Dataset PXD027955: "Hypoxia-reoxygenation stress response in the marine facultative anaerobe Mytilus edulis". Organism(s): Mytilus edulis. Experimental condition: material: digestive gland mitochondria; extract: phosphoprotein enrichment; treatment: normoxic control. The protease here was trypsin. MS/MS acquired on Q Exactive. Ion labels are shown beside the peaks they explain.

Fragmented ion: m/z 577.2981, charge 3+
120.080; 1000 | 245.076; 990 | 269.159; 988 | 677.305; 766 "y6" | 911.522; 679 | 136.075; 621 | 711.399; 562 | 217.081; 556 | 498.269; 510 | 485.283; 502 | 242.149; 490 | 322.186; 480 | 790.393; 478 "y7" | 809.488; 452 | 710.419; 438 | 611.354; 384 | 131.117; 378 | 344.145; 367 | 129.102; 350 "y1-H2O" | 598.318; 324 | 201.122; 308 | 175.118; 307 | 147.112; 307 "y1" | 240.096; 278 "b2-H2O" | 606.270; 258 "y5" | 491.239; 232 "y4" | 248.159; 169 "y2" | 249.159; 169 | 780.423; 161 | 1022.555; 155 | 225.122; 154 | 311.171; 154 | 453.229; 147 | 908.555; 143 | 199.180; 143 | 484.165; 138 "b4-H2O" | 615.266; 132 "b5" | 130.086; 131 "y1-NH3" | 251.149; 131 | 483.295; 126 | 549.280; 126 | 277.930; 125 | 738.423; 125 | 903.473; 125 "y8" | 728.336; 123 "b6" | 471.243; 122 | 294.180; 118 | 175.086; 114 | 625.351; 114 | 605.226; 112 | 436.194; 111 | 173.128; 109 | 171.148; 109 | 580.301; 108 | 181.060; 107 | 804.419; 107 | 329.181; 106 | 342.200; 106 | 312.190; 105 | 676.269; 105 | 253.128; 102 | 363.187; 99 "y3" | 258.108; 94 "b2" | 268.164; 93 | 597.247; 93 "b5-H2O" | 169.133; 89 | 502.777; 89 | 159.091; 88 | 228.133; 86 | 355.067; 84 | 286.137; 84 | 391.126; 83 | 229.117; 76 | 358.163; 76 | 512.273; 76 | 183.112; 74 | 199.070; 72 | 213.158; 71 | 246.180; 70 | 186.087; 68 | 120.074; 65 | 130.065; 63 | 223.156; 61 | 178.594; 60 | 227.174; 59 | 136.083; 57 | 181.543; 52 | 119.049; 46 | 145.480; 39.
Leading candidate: EQEDLLVLLADQDTK
Estimated confidence: near certain, 99%
PTMs: none
Share of listed intensity explained: 19%
Backbone bonds with an ion: 11 of 14
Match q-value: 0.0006
Measured neutral mass: 1728.872 Da
Stretches of unproven order: E1-Q2, E3-L5